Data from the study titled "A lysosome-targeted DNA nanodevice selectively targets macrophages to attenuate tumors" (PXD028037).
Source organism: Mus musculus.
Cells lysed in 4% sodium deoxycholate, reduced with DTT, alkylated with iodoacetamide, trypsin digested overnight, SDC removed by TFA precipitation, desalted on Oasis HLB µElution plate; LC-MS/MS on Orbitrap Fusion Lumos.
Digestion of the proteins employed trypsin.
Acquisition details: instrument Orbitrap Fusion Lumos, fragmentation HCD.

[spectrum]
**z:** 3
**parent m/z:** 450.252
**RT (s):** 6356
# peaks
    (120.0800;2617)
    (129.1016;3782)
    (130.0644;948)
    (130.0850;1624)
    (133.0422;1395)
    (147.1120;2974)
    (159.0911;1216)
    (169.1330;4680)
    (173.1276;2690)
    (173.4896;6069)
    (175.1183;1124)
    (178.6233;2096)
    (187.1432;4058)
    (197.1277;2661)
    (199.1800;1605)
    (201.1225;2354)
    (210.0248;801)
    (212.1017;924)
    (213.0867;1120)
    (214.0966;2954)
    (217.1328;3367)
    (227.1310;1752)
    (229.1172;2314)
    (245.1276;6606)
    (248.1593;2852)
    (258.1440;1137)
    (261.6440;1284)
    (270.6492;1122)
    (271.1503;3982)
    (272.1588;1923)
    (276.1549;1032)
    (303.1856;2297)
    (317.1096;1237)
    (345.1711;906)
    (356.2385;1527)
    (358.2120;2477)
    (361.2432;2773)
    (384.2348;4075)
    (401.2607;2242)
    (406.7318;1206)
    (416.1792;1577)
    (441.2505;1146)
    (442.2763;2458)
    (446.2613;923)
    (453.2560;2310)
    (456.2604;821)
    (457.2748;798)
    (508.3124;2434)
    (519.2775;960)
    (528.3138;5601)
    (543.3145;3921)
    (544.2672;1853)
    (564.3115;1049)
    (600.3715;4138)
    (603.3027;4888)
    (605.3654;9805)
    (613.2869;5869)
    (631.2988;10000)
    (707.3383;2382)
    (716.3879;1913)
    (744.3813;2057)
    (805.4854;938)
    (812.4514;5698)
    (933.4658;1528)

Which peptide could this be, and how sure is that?
RNIC[+57.0215]SLPFLTK
Confidence: almost certain

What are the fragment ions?
120.0800: imm. F | 129.1016: y1-H2O | 130.0850: y1-NH3 | 133.0422: imm. C(cam) | 147.1120: y1 | 248.1593: y2 | 271.1503: b2 | 303.1856: y5++ | 356.2385: a3 | 358.2120: int. LPF | 361.2432: y3 | 384.2348: b3 | 508.3124: y4 | 544.2672: b4 | 603.3027: a5 | 605.3654: y5 | 613.2869: b5-H2O | 631.2988: b5 | 716.3879: a6 | 744.3813: b6 | 805.4854: y7